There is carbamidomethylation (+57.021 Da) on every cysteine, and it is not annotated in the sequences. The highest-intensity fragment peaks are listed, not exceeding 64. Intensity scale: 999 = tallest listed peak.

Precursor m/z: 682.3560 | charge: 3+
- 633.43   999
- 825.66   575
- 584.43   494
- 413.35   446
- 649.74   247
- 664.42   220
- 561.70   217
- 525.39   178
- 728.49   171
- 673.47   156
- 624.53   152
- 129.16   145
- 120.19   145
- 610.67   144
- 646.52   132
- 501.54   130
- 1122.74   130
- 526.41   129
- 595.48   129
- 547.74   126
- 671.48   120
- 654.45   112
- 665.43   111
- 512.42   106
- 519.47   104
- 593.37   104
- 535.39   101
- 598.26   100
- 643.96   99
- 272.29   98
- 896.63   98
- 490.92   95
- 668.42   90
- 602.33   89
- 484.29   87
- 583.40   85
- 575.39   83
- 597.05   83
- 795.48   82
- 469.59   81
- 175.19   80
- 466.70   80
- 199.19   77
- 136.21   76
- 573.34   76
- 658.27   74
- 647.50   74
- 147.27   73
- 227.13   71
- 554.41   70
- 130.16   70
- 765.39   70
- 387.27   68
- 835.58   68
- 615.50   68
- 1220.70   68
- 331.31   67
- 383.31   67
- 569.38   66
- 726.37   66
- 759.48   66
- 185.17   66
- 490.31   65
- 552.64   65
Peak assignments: y1+ 175.19, y3+ 331.31, y5+ 501.54, y7+ 671.48, y8+ 728.49, y9+ 825.66, y10+ 896.63, b5+ 602.33, b8++ 490.31, b10++ 575.39, b11+ 1220.70, b19+++ 624.53, y5-NH3+ 484.29, y7-NH3+ 654.45, b2-H2O+ 185.17, b5-H2O+ 584.43, b11-H3PO4+ 1122.74, b16-H3PO4++ 759.48, y9++ or y4-NH3+ 413.35, b12-H3PO4++ or b11++ 610.67, parent-H3PO4+++ 649.74
Best hit: DSDKRPS[+79.9663]LGLAPGGLAVVGR
Estimated confidence: more likely than not
Competing matches: DS[+79.9663]DKRPSLGLAPGGLAVVGR (less likely)

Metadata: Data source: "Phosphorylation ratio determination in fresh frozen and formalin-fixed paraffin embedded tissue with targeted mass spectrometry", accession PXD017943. Source organism: Homo sapiens. Sample details: material: formalin-fixed paraffin-embedded brain tissue; clinical group: glioblastoma multiforme. Acquired on Orbitrap Fusion Lumos. MS2 resolution: low (0.5 m/z tolerance).